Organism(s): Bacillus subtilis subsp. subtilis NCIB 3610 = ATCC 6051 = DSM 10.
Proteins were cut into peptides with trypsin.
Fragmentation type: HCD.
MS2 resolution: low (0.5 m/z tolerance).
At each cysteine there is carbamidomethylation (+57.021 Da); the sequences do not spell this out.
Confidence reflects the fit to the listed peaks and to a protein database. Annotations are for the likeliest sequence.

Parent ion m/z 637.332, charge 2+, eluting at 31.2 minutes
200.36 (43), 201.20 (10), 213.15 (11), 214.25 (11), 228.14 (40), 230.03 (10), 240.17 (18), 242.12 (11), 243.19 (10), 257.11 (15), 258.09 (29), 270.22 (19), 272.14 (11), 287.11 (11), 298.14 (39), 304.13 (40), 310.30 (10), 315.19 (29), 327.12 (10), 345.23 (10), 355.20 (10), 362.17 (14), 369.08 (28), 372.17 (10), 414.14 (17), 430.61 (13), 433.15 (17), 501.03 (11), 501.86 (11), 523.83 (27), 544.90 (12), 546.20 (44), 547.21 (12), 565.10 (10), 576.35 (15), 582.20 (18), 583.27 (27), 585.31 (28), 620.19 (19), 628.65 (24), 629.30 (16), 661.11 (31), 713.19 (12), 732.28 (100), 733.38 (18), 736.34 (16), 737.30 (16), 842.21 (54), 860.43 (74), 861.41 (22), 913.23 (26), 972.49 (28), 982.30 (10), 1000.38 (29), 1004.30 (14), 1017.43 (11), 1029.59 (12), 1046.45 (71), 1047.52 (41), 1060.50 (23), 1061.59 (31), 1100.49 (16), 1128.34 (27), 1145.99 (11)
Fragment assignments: 304.13 -> y2 +ER; 433.15 -> y3 +E; 546.20 -> y4 +L; 661.11 -> y5 +D; 732.28 -> y6 +A; 860.43 -> y7 +K; 1046.45 -> y8 +W; 523.83 -> y8++; 228.14 -> b2 +NI; 414.14 -> b3 +W; 287.11 -> y2-NH3; 585.31 -> a5; 547.21 -> y4 13C; 733.38 -> y6 13C; 861.41 -> y7 13C; 1047.52 -> y8 13C
Ranking: {"NIWKADLEER": "99%"}
Chemical formula: C56H88N16O18
Calculated monoisotopic mass: 1272.6463 Da
Share of listed intensity explained: 40%
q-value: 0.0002
Protein's organism: Bacillus subtilis
Precursor neutral mass: 1272.649 Da
Stretches of unproven order: N1-I2, E9-R10